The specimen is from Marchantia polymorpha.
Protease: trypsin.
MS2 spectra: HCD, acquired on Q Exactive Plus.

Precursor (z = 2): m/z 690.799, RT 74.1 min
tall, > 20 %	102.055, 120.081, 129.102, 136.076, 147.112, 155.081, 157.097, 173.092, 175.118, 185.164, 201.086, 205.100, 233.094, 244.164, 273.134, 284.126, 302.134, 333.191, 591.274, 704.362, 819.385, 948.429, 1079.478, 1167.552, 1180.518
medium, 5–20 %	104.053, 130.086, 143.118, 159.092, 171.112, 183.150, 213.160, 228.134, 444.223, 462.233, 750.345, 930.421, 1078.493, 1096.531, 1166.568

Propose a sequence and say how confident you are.
AETMEDLEEWK, probability 90%

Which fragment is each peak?
b2 = 201.086; a2 = 173.092; y7 = 948.429; y8 = 1079.478; y9 = 1180.518; y6 = 819.385; b3 = 302.134; y2 = 333.191; y1 = 147.112; int(TM-CO) = 205.100; y1-H2O = 129.102; imm. E = 102.055; y4 = 591.274; b3-H2O = 284.126; int(TM) = 233.094; y5 = 704.362; y1-NH3 = 130.086; imm. W = 159.092; y3 = 462.233; y7-H2O = 930.421; y3-H2O = 444.223; imm. M = 104.053

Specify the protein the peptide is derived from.
Rho-GAP domain-containing protein (AXG93_4510s1030, A0A176WE20), residues 73 to 83.

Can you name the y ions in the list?
y1, y2, y3, y4, y5, y6, y7, y8 and y9.

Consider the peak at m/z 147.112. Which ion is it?
At m/z 147.112 the ion is y1, which denotes the last residue (K), charge 1+.